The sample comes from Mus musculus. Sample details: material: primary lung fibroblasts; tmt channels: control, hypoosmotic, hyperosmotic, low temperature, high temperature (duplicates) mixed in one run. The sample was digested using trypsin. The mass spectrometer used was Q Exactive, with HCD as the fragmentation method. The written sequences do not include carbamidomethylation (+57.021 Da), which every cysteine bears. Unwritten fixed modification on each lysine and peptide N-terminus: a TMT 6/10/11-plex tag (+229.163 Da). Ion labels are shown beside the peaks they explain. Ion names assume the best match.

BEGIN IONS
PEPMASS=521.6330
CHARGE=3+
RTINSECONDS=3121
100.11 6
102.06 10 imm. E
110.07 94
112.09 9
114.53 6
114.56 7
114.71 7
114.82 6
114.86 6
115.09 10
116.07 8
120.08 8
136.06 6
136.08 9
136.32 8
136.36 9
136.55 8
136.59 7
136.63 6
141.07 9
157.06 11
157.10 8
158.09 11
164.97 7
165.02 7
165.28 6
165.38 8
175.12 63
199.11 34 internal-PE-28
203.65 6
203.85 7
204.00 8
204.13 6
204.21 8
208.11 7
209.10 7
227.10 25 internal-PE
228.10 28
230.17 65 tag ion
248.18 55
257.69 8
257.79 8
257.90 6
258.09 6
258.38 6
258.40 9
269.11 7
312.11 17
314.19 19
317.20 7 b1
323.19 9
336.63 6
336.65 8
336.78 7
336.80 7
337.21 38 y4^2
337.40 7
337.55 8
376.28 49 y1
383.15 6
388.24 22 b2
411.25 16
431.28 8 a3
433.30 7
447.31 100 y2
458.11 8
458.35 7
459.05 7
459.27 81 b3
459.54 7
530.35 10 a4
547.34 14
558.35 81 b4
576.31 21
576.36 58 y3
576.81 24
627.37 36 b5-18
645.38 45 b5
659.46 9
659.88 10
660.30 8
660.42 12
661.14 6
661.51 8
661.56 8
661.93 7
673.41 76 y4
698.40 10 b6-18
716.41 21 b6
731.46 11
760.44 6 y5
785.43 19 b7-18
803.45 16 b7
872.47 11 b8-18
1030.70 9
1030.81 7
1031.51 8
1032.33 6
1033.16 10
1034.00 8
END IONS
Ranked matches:
- SAAVSASSPEAK - 99%
Mods: only the fixed ones; Elemental formula: C61[13C]8H117N15[15N]2O23; Calculated mass: 1561.8717 Da; Precursor mass error: +3.5 ppm; Matched intensity: 49%; Protein match: DNA mismatch repair protein Msh6 (Msh6, P54276); Organism: Mus musculus; Measured neutral mass: 1561.877 Da